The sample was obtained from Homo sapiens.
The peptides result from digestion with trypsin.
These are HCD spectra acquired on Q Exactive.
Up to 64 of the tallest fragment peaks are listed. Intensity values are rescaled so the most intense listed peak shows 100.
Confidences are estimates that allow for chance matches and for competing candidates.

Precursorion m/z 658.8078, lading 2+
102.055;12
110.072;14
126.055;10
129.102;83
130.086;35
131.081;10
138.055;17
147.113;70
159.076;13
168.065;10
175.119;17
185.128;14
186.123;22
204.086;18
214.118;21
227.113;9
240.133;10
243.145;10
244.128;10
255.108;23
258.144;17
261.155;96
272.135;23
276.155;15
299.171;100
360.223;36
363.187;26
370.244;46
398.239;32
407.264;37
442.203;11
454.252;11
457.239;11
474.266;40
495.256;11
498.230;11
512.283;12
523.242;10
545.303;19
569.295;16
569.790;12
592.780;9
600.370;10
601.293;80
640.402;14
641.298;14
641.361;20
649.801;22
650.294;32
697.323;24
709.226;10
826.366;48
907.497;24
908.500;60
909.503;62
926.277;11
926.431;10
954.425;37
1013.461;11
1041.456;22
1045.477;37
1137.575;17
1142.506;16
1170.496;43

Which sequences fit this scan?
DRPEAQEQSEK
Match probability: 0.99

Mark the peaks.
147.113 (y1); 276.155 (y2); 363.187 (y3); 1045.477 (y9); 523.242 (y9++); 601.293 (y10++); 272.135 (b2); 498.230 (b4); 697.323 (b6); 826.366 (b7); 954.425 (b8); 1041.456 (b9); 1170.496 (b10); 129.102 (y1-H2O); 130.086 (y1-NH3); 258.144 (y2-H2O); 592.780 (y10-NH3++); 255.108 (b2-NH3); 926.431 (a8); 1013.461 (a9); 1142.506 (a10); 649.801 (precursor-H2O++); 650.294 (precursor-NH3++); 102.055 (imm E)

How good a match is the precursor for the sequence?
A theoretical m/z of 658.8075 puts the error at +0.5 ppm.

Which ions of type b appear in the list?
b2, b4, b6, b7, b8, b9 and b10.

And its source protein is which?
Leiomodin-3 (LMOD3, Q0VAK6), residues 201 to 211.

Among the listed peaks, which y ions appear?
y1, y2, y3, y9 and y10.